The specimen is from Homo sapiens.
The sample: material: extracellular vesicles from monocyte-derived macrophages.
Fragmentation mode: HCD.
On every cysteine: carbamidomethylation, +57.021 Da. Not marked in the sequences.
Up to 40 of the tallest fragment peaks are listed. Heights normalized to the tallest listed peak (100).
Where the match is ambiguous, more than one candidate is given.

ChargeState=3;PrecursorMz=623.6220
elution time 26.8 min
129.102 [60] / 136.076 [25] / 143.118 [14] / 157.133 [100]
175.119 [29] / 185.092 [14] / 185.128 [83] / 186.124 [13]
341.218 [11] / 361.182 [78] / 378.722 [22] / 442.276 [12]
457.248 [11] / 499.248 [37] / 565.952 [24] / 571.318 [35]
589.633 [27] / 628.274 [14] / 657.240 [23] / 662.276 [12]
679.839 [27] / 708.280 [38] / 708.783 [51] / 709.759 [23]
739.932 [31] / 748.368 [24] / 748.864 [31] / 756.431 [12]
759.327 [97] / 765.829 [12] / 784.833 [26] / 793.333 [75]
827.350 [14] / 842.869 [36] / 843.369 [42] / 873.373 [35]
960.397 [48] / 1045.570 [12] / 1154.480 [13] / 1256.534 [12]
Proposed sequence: ALVGICTGHSNPGEDARD 99%
PTMs: only the fixed ones; Error: -2.2 ppm; Explained intensity: 58%; Protein match: Raftlin (RFTN1, Q14699); Location: 546-563; Species: Homo sapiens; Neutral mass: 1867.844 Da; Order not shown by the fragments: A1-L2, G8-H9, G13-D15, A16-D18
Matched peaks: y3 = 361.182; y6 = 662.276; y7 = 759.327; y8 = 873.373; y9 = 960.397; y11 = 1154.480; y12 2+ = 628.274; y13 2+ = 708.280; y15 2+ = 793.333; y16 2+ = 842.869; b2 = 185.128; b4 = 341.218; y15-NH3 2+ = 784.833; a2 = 157.133; y13 2+ isotope = 708.783; y16 2+ isotope = 843.369